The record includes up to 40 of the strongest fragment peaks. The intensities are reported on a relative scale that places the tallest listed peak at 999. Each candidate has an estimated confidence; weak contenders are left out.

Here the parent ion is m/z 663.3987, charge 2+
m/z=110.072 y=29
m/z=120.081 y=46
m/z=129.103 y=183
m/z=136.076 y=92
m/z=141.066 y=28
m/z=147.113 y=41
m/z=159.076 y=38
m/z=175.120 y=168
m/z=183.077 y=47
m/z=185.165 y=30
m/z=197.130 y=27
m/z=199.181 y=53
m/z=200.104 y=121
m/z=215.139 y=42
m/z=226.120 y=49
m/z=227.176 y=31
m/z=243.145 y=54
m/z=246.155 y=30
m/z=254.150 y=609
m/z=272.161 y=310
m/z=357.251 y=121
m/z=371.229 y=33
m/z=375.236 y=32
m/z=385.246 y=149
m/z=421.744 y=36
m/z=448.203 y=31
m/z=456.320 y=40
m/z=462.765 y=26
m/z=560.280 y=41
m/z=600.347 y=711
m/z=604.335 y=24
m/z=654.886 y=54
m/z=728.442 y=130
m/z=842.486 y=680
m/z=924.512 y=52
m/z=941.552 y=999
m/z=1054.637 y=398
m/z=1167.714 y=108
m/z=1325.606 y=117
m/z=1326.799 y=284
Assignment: GTLIVNKPQSLR
Reliability: secure, 99%
Mods: none | Theoretical neutral mass: 1324.7827 Da | Error: +0.1 ppm | Matched intensity: 80% | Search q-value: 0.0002 | Measured neutral mass: 1324.783 Da | Order not shown by the fragments: G1-T2, P8-Q9, S10-L11
Assigned peaks:
| m/z | ion |
|---|---|
| 941.552 | y8 |
| 600.347 | y5 |
| 842.486 | y7 |
| 254.150 | b3-H2O |
| 1054.637 | y9 |
| 272.161 | b3 |
| 175.120 | y1 |
| 385.246 | b4 |
| 728.442 | y6 |
| 357.251 | a4 |
| 1167.714 | y10 |
| 243.145 | internal NK |
| 654.886 | prec-NH3 2+ |
| 199.181 | internal LI-CO |
| 226.120 | internal PQ |
| 215.139 | internal TL |
| 159.076 | b2 |
| 421.744 | y7 2+ |
| 375.236 | y3 |
| 227.176 | internal LI |
| 141.066 | b2-H2O |
| 197.130 | internal TL-H2O |
| 462.765 | y8-NH3 2+ |

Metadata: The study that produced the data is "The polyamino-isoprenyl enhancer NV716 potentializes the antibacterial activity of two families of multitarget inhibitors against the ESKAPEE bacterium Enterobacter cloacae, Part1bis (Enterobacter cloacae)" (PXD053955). Species of origin: Enterobacter cloacae. The sample: strain: ATCC 23355; material: cell lysate; extract: streptavidin enrichment of click-labelled proteins. The peptides come from proteins digested with trypsin. Acquisition was done on Q Exactive Plus. The software merged each recognised isotope cluster into one peak at charge 1.